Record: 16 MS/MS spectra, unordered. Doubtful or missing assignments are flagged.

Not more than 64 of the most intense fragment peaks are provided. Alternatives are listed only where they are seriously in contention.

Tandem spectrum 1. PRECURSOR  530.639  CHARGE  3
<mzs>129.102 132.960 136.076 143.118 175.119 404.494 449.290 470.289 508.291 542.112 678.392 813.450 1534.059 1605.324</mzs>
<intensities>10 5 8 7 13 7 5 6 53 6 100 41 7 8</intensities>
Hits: {"KLQTLNDVGLGYLR": "90%"}
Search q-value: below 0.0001; Source protein: UvrABC system protein A (uvrA, A0A060HFE5); Neutral mass: 1588.895 Da
Fragment assignments:
- y1, 175.119
- y4, 508.291
- y6, 678.392
- b7, 813.450
- imm(Y), 136.076

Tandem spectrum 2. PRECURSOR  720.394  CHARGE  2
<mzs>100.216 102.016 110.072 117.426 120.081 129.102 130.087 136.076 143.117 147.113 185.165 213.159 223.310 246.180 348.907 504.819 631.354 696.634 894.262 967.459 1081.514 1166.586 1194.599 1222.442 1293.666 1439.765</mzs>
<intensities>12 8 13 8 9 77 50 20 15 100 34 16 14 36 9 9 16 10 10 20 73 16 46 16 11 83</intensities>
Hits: {"FFRPAYNANLVK": "90%"}
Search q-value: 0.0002; Source protein: Methyltransferase type 12 (NVIE_014430, A0A060HGC8); Neutral mass: 1438.773 Da
Fragment assignments:
- y1, 147.113
- y2, 246.180
- b9, 1081.514
- b10, 1194.599
- b11, 1293.666
- y1-H2O, 129.102
- y1-NH3, 130.087
- p, 1439.765
- internal-LV-CO, 185.165
- internal-LV, 213.159
- imm(F), 120.081
- imm(Y), 136.076

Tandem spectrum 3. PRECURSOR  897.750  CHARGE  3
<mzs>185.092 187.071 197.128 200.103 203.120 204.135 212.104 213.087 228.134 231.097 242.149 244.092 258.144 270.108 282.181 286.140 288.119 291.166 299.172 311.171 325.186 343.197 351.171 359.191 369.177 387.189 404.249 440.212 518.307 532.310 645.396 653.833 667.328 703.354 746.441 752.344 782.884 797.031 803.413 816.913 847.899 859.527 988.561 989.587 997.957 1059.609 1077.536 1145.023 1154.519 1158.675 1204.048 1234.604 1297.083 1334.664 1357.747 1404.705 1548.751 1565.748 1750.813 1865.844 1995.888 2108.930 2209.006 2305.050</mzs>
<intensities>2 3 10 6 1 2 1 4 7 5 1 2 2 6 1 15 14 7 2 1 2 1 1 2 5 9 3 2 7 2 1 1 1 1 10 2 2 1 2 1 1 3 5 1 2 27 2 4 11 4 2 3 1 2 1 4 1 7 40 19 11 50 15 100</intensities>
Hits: {"VGETPVNEDGEFSFC(cam)YWRPFVR": "90%"}
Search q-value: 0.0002; Source protein: Uncharacterized protein (NVIE_026590, A0A060HNA2); Neutral mass: 2690.228 Da
Fragment assignments:
- y4, 518.307
- y11^2, 782.884
- y13, 1750.813
- y14, 1865.844
- y15^2, 997.957
- y16, 2108.930
- y18, 2305.050
- b3, 286.140
- b4, 387.189
- b4-H2O, 369.177
- a3, 258.144
- a4, 359.191
- internal-GE, 187.071
- internal-PV, 197.128
- internal-ET-H2O, 213.087
- internal-ET, 231.097
- internal-NE, 244.092
- internal-GET-H2O, 270.108
- internal-GET, 288.119
- internal-PVN, 311.171
- internal-PVNE, 440.212

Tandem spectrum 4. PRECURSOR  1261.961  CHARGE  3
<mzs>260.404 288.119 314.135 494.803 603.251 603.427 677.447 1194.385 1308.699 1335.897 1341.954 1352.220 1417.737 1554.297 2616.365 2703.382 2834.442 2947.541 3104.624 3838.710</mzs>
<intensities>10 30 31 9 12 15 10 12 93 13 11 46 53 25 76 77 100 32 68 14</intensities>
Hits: {"YAPESMGTIMSPAQIDYFGNVFVRVPNMPSIVPR": "60%"}
Neutral mass: 3782.861 Da
Fragment assignments:
- y23, 2616.365
- y23^2, 1308.699
- y24, 2703.382
- y24^2, 1352.220
- y25, 2834.442
- y25^2, 1417.737
- y26, 2947.541
- internal-PES, 314.135

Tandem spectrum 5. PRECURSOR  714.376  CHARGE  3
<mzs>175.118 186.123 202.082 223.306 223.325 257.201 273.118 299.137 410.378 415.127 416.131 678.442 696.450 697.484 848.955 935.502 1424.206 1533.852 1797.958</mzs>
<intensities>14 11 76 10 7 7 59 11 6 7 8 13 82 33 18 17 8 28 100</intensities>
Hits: {"SNAATYVNAFTPIRELFAR": "90%"}
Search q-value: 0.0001; Source protein: UvrABC system protein A (uvrA, A0A060HFE5); Neutral mass: 2140.106 Da
Fragment assignments:
- y1, 175.118
- y13, 1533.852
- y14^2, 848.955
- y15, 1797.958
- b2, 202.082
- b3, 273.118

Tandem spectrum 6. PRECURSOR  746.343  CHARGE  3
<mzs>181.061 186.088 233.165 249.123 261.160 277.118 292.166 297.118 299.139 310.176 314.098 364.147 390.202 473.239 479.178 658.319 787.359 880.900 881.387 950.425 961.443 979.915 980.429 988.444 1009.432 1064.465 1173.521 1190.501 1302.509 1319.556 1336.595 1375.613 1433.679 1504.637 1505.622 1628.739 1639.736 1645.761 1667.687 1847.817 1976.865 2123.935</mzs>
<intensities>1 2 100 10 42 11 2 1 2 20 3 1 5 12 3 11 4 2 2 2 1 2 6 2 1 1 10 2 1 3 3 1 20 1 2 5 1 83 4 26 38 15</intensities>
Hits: {"LFESDPDNRVNYEGQYYK": "99%"}
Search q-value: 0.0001; Source protein: Luciferase-like monooxygenase family protein (NVIE_015060, A0A060HKE5); Neutral mass: 2236.007 Da
Fragment assignments:
- y2, 310.176
- y3, 473.239
- y5, 658.319
- y6, 787.359
- y7, 950.425
- y8, 1064.465
- y11, 1433.679
- y13, 1645.761
- y14^2, 880.900
- y15, 1847.817
- y16, 1976.865
- y17, 2123.935
- b2, 261.160
- b3, 390.202
- y2-H2O, 292.166
- y13-NH3, 1628.739
- y16-NH3^2, 980.429
- a2, 233.165
- internal-GQ, 186.088
- internal-FE-CO, 249.123
- internal-FE, 277.118
- internal-FES, 364.147
- internal-FESD, 479.178

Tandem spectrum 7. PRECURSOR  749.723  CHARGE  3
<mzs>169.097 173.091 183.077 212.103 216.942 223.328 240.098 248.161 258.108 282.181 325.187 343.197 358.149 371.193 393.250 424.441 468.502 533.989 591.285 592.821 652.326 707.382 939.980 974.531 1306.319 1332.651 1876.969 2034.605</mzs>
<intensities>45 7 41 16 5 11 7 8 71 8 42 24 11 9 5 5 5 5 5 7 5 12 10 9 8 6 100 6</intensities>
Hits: {"EAGIPAITYEDIGGLRDEVTK": "60%"}
Neutral mass: 2246.147 Da
Fragment assignments:
- y2, 248.161
- y9, 974.531
- y17, 1876.969
- b3, 258.108
- b4, 371.193
- y11-H2O^2, 592.821
- b2-H2O, 183.077
- b3-H2O, 240.098
- a2, 173.091
- a4, 343.197
- internal-PA, 169.097
- internal-IPA, 282.181

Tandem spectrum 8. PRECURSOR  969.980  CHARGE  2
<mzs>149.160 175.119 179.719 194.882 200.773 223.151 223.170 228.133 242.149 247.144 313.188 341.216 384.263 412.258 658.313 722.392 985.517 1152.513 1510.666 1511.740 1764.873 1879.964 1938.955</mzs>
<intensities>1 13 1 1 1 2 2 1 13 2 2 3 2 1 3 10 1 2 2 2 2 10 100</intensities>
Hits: {"AGLVAPDETTFDYIRDR": "90%"}
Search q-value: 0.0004; Source protein: 3-isopropylmalate dehydratase (leuC1, A0A060HE79); Neutral mass: 1937.945 Da
Fragment assignments:
- y1, 175.119
- y5, 722.392
- y10^2, 658.313
- b3, 242.149
- b4, 341.216
- b5, 412.258
- b16, 1764.873
- y12-NH3, 1510.666
- p, 1938.955

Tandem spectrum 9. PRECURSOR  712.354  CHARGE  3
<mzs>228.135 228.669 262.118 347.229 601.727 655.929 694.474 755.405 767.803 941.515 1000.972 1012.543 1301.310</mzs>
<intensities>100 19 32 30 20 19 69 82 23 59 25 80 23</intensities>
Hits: {"VQFSGTADSVMASVFNFLSK": "90%"}
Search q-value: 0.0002; Source protein: Uncharacterized protein (NVIE_013300, A0A060HQW8); Neutral mass: 2134.040 Da
Fragment assignments:
- y3, 347.229
- y6, 755.405
- y8, 941.515
- y9, 1012.543
- b2, 228.135
- internal-FN, 262.118

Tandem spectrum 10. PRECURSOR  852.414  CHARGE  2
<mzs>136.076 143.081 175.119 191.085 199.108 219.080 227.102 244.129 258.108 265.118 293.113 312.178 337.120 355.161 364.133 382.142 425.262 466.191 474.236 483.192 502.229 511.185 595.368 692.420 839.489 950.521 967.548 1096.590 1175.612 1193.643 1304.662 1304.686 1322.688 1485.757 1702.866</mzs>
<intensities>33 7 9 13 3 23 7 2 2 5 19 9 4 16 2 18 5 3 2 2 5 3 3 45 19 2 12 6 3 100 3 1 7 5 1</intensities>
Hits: {"SMYEPEQFPGLIHR": "99%"}
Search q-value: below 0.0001; Source protein: TATA-box-binding protein (tbp, A0A060HKL2); Neutral mass: 1702.813 Da
Fragment assignments:
- y1, 175.119
- y2, 312.178
- y3, 425.262
- y5, 595.368
- y6, 692.420
- y7, 839.489
- y8, 967.548
- y9, 1096.590
- y10, 1193.643
- y11, 1322.688
- y12, 1485.757
- b2, 219.080
- b3, 382.142
- b4, 511.185
- y8-NH3, 950.521
- y11-H2O, 1304.686
- b3-H2O, 364.133
- a2, 191.085
- a4, 483.192
- internal-EP-CO, 199.108
- internal-EP, 227.102
- internal-EQ, 258.108
- internal-YE-CO, 265.118
- internal-YE, 293.113
- internal-PEQ, 355.161
- internal-PEQF, 502.229
- imm(Y), 136.076

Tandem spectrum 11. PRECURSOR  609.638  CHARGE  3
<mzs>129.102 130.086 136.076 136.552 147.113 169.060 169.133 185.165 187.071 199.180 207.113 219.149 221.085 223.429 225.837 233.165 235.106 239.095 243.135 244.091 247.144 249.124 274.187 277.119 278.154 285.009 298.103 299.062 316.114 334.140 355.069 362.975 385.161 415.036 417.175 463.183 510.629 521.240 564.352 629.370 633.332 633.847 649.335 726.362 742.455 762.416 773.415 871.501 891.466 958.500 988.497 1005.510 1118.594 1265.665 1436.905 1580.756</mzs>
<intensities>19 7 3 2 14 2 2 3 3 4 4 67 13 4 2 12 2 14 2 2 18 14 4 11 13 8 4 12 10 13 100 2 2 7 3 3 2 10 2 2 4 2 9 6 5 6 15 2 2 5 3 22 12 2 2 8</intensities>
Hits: {"VFEGEFLNELKNEMK": "99%"}
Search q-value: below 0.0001; Source protein: Ribosomal RNA large subunit methyltransferase E (rlmE, A0A060HS43); Neutral mass: 1825.892 Da
Fragment assignments:
- y1, 147.113
- y2, 278.154
- y4, 521.240
- y5, 649.335
- y6, 762.416
- y7, 891.466
- y8, 1005.510
- y9, 1118.594
- y10, 1265.665
- y10^2, 633.332
- y12^2, 726.362
- y13, 1580.756
- b2, 247.144
- y1-H2O, 129.102
- y1-NH3, 130.086
- a2, 219.149
- internal-EGE-H2O, 298.103
- internal-EGE, 316.114
- internal-FEG, 334.140
- internal-FEGE, 463.183

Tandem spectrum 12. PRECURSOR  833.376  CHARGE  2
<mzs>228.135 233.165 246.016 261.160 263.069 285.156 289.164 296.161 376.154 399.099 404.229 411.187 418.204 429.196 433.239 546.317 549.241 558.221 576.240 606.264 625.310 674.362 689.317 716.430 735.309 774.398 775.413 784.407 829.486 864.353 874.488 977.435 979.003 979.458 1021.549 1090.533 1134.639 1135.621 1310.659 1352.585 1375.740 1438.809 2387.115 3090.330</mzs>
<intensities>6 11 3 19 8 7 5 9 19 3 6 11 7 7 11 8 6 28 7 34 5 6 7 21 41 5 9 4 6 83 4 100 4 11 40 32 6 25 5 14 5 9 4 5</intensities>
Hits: {"EALDM(ox)ILEEGMENR": "99%"}
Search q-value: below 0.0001; Source protein: Uncharacterized aminotransferase OR putativesoluble hydrogenase, small subunit (NVIE_011960, A0A060HFQ8); Neutral mass: 1664.737 Da
Fragment assignments:
- y2, 289.164
- y3, 418.204
- y4, 549.241
- y5, 606.264
- y6, 735.309
- y7, 864.353
- y8, 977.435
- y9, 1090.533
- y11, 1352.585
- b4, 429.196
- b5, 576.240
- b6, 689.317
- b3-H2O, 296.161
- b4-H2O, 411.187
- b5-H2O, 558.221
- internal-DM(ox), 263.069
- internal-LDM(ox), 376.154

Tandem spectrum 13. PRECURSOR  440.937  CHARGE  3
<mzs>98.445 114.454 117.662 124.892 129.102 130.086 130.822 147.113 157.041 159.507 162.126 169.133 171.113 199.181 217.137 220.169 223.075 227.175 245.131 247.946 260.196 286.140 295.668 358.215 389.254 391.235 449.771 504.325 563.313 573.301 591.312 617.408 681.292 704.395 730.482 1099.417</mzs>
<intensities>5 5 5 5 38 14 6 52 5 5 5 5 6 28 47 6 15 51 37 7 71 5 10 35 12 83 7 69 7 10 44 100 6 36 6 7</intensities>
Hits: {"KFLDSILIMLK": "99%"}
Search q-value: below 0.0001; Source protein: Multifunctional fusion protein (rpoA, A0A060HJ87); Neutral mass: 1319.789 Da
Fragment assignments:
- y1, 147.113
- y2, 260.196
- y3, 391.235
- y4, 504.325
- y5, 617.408
- y6, 730.482
- b3, 389.254
- b5, 591.312
- b6, 704.395
- y1-H2O, 129.102
- y1-NH3, 130.086
- b5-H2O, 573.301
- a5, 563.313
- internal-IL-CO, 199.181
- internal-IM-CO, 217.137
- internal-IL, 227.175
- internal-IM, 245.131
- internal-LIM, 358.215

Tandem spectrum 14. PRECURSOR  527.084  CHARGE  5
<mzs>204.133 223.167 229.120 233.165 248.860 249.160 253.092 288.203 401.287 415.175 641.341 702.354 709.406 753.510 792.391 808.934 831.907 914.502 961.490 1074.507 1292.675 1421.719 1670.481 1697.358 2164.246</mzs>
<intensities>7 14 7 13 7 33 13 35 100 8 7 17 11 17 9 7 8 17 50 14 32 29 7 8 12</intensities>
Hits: {"RIYIYHDPLSQFEKEDPVLLR": "90%"}
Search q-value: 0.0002; Source protein: RNA-binding protein (NVIE_005130, A0A060HDA2); Neutral mass: 2630.384 Da
Fragment assignments:
- y2, 288.203
- y3, 401.287
- b5, 709.406
- b7, 961.490
- internal-HD, 253.092

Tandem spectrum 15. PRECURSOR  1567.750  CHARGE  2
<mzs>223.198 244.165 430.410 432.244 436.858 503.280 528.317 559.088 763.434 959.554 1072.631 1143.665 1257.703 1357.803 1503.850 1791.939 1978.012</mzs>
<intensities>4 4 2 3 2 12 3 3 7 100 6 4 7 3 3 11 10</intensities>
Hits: {"GTQYYAEAC(cam)LDAGC(cam)AFVNAIPVFIASTPK": "90%"}
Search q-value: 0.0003; Source protein: Myo-inositol-1-phosphate synthase (ino, A0A060HMU4); Neutral mass: 3133.485 Da
Fragment assignments:
- y2, 244.165
- y4, 432.244
- y5, 503.280
- y7, 763.434
- y9, 959.554
- y10, 1072.631
- y11, 1143.665
- y12, 1257.703
- y14, 1503.850
- y17, 1791.939
- y19, 1978.012
- internal-PVFIA, 528.317

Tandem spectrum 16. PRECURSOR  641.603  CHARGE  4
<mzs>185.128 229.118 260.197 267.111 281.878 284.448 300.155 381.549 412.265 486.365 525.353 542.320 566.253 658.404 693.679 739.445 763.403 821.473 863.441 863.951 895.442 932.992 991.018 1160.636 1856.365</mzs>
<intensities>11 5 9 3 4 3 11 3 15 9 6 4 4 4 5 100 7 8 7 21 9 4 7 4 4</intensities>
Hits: {"RLAALDVVAEVHETHTYGDLLLK": "90%"}
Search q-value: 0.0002; Source protein: Putative transcriptional regulator, AsnC family (NVIE_005260, A0A060HND0); Neutral mass: 2562.383 Da
Fragment assignments:
- y2, 260.197
- y4, 486.365
- y6, 658.404
- y7, 821.473
- y10, 1160.636
- y13^2, 763.403
- y15^2, 863.441
- b4, 412.265
- b5, 525.353
- b7, 739.445
- internal-LA, 185.128
- internal-LD, 229.118
- internal-HE, 267.111
- internal-ALD, 300.155

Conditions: Sampled organism(s): Nitrososphaera viennensis EN76. enzyme=trypsin. For these measurements the instrument was Q Exactive Plus. Where isotope peaks gave a fragment's charge, it was converted to its singly charged m/z.